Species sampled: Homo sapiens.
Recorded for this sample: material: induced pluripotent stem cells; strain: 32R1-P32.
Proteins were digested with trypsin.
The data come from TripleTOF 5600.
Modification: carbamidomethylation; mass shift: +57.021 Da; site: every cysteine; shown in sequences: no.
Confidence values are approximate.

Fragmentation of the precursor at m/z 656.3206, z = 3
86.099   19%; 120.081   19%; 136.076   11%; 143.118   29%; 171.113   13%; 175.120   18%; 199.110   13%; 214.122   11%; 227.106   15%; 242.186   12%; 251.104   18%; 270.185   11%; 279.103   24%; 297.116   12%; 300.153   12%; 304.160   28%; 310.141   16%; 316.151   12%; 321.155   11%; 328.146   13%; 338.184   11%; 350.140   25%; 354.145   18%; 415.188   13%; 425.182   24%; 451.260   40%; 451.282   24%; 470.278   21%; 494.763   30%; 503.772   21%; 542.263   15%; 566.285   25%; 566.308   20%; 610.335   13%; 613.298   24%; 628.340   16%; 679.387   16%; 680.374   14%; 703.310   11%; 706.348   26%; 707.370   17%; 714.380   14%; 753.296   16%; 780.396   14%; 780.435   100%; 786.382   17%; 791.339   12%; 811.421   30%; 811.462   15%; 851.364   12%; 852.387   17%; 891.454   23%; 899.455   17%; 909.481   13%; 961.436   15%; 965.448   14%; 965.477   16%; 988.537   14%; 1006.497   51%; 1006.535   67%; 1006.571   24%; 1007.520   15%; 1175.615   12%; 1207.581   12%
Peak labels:
175.120 y1 +R
338.184 y2 +Y
451.260 y3 +L
566.285 y4 +D
679.387 y5 +L
780.435 y6 +T
909.481 y7 +E
1006.535 y8 +P
503.772 y8(2+)
1207.581 y10 +SN
171.113 b2 +AV
300.153 b3 +E
542.263 b6 +QGG
613.298 b7 +A
961.436 b10 +FSN
321.155 y2-NH3
891.454 y7-H2O
494.763 y8-H2O(2+)
143.118 a2
199.110 internal PE-CO
227.106 internal PE
86.099 L/I immonium
120.081 F immonium
136.076 Y immonium
Putative IDs: {"AVEQGGAFSNPETLDLYR": "confident, 99%"}
Modifications: none | Precursor error: -1.7 ppm | Backbone bonds with an ion: 13 of 17 | Protein's organism: Homo sapiens | Residues whose order the peaks leave open: A1-V2, Q4-G6, S9-N10